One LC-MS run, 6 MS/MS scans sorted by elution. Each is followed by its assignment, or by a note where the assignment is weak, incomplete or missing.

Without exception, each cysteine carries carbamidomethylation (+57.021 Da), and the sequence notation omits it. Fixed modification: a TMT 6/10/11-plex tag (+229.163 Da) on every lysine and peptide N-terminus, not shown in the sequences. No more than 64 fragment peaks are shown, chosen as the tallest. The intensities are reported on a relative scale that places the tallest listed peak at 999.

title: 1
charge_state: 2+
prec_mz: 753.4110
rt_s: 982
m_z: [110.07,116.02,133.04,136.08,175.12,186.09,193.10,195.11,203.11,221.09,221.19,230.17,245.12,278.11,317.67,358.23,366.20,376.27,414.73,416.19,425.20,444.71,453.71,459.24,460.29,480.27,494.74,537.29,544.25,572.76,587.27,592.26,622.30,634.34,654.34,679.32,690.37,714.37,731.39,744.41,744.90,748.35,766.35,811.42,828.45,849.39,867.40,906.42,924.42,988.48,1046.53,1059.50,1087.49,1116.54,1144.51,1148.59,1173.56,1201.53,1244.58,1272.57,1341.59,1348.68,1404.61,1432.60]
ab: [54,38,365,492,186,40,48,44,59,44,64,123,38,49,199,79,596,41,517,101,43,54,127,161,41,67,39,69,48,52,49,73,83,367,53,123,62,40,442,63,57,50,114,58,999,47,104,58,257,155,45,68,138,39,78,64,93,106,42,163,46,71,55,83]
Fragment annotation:
175.12,y1 +R
460.29,y4 +VVS
1148.59,y11
358.23,b1 +Q
1046.53,b8
245.12,y2-NH3
744.41,prec-H2O²⁺
744.90,prec-NH3²⁺
230.17,intact tag
Leading candidate: QSGTNTVEVVSR (highly likely, 90%)
Measured neutral mass: 1504.807 Da
Apparently also in the isolation window: NDYGSTGYGGACPPPGPAHR, charge 3, m/z 754.02; its peaks: b2 459.24, y4 480.27, y5 537.29, b3 622.30, y6 634.34, b4 679.32, y7 731.39, b5 766.35, y8 828.45, b6 867.40, b7 924.42, y9 988.48, b8 1087.49, y11 1116.54, b9 1144.51, y12 1173.56, b10 1201.53, b11 1272.57, b12 1432.60

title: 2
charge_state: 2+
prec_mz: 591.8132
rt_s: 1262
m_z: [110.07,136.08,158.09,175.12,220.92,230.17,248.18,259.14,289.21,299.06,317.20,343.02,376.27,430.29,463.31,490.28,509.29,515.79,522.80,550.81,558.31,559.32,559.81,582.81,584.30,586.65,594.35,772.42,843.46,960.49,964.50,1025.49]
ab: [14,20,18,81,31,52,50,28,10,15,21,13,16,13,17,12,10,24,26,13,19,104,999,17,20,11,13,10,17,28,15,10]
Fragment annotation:
175.12,y1 +R
317.20,b1 +S
430.29,b2 +L
158.09,y1-NH3
259.14,y2-NH3
559.32,b3-H2O
772.42,b6-CH4SO
843.46,b7-CH4SO
289.21,a1
559.81,prec-CH4SO²⁺
582.81,prec-H2O²⁺
230.17,intact tag
Leading candidate: SLM(+15.99)MAGATR (about even, 50%); or SLMM(+15.99)AGATR (about even, 40%)
Too few site-determining ions to place the modification firmly.
Measured neutral mass: 1181.612 Da

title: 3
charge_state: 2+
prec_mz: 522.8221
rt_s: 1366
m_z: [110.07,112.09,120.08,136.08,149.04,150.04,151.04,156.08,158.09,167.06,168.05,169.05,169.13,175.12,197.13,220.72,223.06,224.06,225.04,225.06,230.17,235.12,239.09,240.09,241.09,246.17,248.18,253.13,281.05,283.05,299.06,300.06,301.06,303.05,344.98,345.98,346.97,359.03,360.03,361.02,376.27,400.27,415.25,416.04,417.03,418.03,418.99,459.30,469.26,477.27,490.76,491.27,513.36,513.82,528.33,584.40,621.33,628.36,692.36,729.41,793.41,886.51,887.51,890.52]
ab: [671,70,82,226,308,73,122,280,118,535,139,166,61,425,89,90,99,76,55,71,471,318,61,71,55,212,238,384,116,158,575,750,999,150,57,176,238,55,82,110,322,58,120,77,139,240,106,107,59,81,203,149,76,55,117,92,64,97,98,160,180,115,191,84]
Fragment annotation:
175.12,y1 +R
400.27,b2 +GL
513.36,b3 +L
584.40,b4 +A
158.09,y1-NH3
513.82,prec-H2O²⁺
112.09,imm. R-NH3
230.17,intact tag
Leading candidate: GLLATNAR (highly likely, 90%)
Organism: Oceanidesulfovibrio marinus | Measured neutral mass: 1043.630 Da

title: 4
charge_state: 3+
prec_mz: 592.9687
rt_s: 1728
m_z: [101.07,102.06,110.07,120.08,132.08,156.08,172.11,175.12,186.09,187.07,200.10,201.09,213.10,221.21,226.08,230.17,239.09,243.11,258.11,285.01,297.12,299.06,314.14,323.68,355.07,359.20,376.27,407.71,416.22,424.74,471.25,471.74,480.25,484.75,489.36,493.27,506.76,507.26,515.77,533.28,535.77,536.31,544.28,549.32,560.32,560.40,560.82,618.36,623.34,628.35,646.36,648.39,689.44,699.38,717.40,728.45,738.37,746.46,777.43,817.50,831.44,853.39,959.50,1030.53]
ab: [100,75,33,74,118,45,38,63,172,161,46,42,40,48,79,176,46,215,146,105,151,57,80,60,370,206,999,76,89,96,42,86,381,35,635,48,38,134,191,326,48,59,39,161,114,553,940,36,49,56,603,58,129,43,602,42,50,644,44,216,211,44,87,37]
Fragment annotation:
376.27,y1 +K
536.31,y2 +C
623.34,y3 +S
738.37,y4 +D
853.39,y5 +D
549.32,b3 +YGV
648.39,b4 +V
777.43,b5 +E
102.06,imm. E
120.08,imm. F
230.17,intact tag
Leading candidate: YGVVEFDDSCK (highly likely, 90%)
Organism: Oceanidesulfovibrio marinus | Measured neutral mass: 1775.884 Da

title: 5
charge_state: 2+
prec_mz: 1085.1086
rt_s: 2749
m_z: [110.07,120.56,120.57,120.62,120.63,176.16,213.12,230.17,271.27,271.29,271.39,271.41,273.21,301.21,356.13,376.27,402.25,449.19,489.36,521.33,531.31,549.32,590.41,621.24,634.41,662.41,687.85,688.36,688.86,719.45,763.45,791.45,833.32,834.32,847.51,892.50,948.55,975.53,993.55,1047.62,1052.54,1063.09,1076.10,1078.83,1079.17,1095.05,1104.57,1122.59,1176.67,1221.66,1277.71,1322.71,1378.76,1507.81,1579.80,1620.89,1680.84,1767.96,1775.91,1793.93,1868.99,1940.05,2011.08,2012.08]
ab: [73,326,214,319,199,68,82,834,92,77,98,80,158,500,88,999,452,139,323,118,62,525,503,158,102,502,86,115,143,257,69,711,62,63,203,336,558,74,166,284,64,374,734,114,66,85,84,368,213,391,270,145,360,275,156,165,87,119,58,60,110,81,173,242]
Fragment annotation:
376.27,y1 +K
489.36,y2 +L
590.41,y3 +T
719.45,y4 +E
847.51,y5 +Q
948.55,y6 +T
1047.62,y7 +V
1176.67,y8 +E
1277.71,y9 +T
1378.76,y10 +T
1507.81,y11 +E
1620.89,y12 +L
1767.96,y13 +F
1868.99,y14 +T
301.21,b1 +A
402.25,b2 +T
549.32,b3 +F
662.41,b4 +L
791.45,b5 +E
892.50,b6 +T
993.55,b7 +T
1122.59,b8 +E
1221.66,b9 +V
1322.71,b10 +T
1579.80,b12 +QE
1680.84,b13 +T
1793.93,b14 +L
531.31,b3-H2O
975.53,b7-H2O
1104.57,b8-H2O
1775.91,b14-H2O
273.21,a1
521.33,a3
634.41,a4
763.45,a5
1076.10,prec-H2O²⁺
230.17,intact tag
Leading candidate: ATFLETTEVTQETLK (almost certain, 99%)
Organism: Oceanidesulfovibrio marinus | Measured neutral mass: 2168.203 Da

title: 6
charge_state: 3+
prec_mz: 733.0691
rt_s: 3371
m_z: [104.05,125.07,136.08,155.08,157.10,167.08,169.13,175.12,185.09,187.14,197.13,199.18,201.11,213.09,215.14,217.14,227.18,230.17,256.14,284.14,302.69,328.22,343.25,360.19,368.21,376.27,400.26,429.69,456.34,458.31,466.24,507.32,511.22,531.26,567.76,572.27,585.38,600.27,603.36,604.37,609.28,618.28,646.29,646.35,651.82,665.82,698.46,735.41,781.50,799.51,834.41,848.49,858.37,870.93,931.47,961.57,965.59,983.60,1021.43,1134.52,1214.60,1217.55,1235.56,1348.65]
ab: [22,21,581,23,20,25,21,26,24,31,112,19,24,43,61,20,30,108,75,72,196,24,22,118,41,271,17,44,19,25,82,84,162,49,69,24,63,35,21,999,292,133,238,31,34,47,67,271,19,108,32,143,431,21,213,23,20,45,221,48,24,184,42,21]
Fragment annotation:
175.12,y1 +R
646.35,y5
834.41,y7 +GM
931.47,y8 +P
466.24,y8²⁺
1214.60,y10 +PW
343.25,b1 +L
456.34,b2 +I
585.38,b3 +E
698.46,b4 +I
799.51,b5 +T
983.60,b7 +PS
781.50,b5-H2O
965.59,b7-H2O
104.05,imm. M
230.17,intact tag
Leading candidate: LIEITPSPWPGMTQELR (highly likely, 90%)
Organism: Oceanidesulfovibrio marinus | Measured neutral mass: 2196.185 Da
Apparently also in the isolation window: GEDDPDYLTIIMPMK, charge 3, m/z 732.72; its peaks: y1 376.27, y2 507.32, b3 531.26, y3 604.37, b4 646.29, y4 735.41, y5 848.49, b6 858.37, y6 961.57, b7 1021.43, b8 1134.52, b9 1235.56, b10 1348.65

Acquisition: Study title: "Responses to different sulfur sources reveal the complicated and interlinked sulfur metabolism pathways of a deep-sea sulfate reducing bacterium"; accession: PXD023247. Sample from Oceanidesulfovibrio marinus. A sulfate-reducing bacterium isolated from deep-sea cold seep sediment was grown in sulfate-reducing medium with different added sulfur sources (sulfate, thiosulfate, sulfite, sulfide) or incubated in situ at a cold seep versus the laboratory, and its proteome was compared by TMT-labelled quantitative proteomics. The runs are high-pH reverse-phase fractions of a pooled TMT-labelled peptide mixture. Sample conditions: run type: fraction series; strain: CS1; material: cells. Digestion enzyme: trypsin. Acquisition details: instrument Q Exactive Plus, fragmentation HCD.